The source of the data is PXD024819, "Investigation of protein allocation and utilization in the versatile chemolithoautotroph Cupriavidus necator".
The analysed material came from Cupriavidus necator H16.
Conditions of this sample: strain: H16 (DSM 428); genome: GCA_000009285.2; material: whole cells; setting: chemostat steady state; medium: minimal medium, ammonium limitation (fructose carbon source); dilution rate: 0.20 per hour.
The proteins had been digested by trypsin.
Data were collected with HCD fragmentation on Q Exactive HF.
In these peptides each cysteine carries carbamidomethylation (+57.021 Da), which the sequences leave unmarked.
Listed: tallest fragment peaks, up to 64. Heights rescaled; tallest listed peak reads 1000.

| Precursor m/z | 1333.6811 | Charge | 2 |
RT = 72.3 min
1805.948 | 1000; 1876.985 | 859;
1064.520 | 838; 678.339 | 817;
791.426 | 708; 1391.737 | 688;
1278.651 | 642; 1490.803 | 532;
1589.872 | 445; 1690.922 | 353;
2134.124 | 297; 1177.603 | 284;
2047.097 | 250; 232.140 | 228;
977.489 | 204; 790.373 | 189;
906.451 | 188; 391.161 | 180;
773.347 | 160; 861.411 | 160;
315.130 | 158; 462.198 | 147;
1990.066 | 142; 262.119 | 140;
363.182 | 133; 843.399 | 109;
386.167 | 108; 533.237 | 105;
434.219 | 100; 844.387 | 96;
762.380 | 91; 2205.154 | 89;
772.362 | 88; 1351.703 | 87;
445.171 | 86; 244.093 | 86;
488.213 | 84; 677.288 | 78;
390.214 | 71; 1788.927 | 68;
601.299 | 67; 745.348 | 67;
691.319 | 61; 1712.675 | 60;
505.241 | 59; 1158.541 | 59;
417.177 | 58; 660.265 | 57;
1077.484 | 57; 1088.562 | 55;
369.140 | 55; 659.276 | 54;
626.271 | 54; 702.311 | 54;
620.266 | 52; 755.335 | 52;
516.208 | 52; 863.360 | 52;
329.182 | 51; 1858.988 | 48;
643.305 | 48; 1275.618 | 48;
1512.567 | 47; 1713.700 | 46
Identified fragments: y2 = 232.140; y3 = 363.182; y4 = 434.219; y6 = 678.339; y7 = 791.426; y8 = 906.451; y9 = 977.489; y10 = 1064.520; y11 = 1177.603; y12 = 1278.651; y13 = 1391.737; y14 = 1490.803; y15 = 1589.872; y16 = 1690.922; y17 = 1805.948; y18 = 1876.985; y19 = 1990.066; y20 = 2047.097; y21 = 2134.124; y22 = 2205.154; b2 = 262.119; b3 = 391.161; b4 = 462.198; b5 = 533.237; b6 = 620.266; b7 = 677.288; b8 = 790.373; b9 = 861.411; b11 = 1077.484; b13 = 1275.618; y17-NH3 = 1788.927; y18-H2O = 1858.988; b4-NH3 = 445.171; b5-NH3 = 516.208; b7-H2O = 659.276; b7-NH3 = 660.265; b8-H2O = 772.362; b8-NH3 = 773.347; b9-H2O = 843.399; b9-NH3 = 844.387; b12-H2O = 1158.541; a5 = 505.241; a8 = 762.380; internal-NE = 244.093; internal-NEA = 315.130; internal-ASGL = 329.182; internal-NEAA = 386.167
Peptide: FNEAASGLAN(deam)TVVLTISADLPFAMGR
Confidence: 0.98
Mods: deamidation on N10
Theoretical neutral mass: 2665.3422 Da
Precursor error: +2.1 ppm
Bond coverage: 22 of 25
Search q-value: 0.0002
Stretches of unproven order: F1-N2, P21-F22, G25-R26